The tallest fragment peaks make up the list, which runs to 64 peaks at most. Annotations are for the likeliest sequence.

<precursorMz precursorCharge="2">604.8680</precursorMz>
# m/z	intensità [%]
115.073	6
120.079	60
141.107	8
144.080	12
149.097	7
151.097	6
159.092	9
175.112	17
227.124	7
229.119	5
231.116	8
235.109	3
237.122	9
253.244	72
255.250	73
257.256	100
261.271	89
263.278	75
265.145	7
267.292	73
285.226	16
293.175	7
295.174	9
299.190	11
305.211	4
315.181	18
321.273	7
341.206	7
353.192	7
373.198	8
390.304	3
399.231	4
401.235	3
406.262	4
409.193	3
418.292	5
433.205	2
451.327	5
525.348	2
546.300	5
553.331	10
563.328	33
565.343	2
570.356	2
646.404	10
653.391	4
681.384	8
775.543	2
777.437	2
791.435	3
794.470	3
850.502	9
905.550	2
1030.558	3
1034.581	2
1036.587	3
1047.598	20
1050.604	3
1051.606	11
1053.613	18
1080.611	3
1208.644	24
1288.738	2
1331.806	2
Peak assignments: y5 (563.328); y7 (791.435); b1 (418.292); b3 (646.404); b5 (850.502); y4-NH3 (399.231); y5-NH3 (546.300); a1 (390.304); immonium F (120.079); cleaved tag (305.211)
Leading candidate: (+304.21)-IIDFGLAR [favoured]; (+304.21)-ILDFGLAR [outside chance]
The sequence fits with Ile and with Leu.
Neutral mass: 1207.721 Da

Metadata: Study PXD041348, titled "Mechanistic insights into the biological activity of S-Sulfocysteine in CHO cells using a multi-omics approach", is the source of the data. Biological source: Cricetulus griseus. Experimental condition: run type: fraction series; strain: CHO-K1 GS; material: cells; extract: tryptic peptides, high pH reversed-phase fraction; fraction: fraction 4. Peptides were generated by digestion with trypsin. Data acquired on timsTOF Pro.